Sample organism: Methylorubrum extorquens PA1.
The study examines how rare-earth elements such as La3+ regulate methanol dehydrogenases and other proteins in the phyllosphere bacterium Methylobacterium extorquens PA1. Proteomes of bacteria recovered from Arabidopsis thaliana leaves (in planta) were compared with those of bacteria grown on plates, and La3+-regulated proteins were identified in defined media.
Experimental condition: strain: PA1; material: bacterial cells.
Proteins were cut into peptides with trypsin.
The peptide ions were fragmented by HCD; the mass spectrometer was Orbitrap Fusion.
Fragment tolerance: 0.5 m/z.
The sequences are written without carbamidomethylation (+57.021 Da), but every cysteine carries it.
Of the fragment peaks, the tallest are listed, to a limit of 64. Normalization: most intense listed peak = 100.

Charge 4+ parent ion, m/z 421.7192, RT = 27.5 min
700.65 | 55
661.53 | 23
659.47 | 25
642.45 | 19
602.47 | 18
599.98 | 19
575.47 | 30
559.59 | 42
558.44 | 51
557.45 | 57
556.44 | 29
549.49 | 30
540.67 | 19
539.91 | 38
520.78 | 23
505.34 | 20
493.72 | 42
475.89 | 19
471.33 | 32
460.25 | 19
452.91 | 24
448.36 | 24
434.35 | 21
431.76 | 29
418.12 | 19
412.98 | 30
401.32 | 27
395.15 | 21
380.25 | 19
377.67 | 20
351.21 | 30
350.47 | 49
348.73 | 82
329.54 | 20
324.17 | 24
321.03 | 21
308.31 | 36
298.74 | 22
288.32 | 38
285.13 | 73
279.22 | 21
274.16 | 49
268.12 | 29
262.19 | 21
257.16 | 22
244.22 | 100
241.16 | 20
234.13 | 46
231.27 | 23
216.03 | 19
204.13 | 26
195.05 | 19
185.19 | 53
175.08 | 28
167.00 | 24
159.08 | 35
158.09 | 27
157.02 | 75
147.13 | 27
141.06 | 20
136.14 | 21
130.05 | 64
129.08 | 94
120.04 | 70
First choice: SKHQDWLNAVRDSK, 0.99
Mass error: -0.7 ppm | Explained intensity: 15% | Backbone bonds with an ion: 5 of 13 | Protein: ATP synthase subunit alpha (atpA, A9W2R3) | Protein's organism: Methylorubrum extorquens | Residues the ladder does not order: S1-Q4, W6-L7, N8-D12
Peak annotations: y(1) at 147.13, y(2) at 234.13, y(7)^2 at 395.15, y(10)^2 at 602.47, b(4)^2 at 241.16, b(5)^2 at 298.74, b(7)^2 at 448.36, y(1)-H2O at 129.08, y(4) or b(8)^2 at 505.34, imm. W at 159.08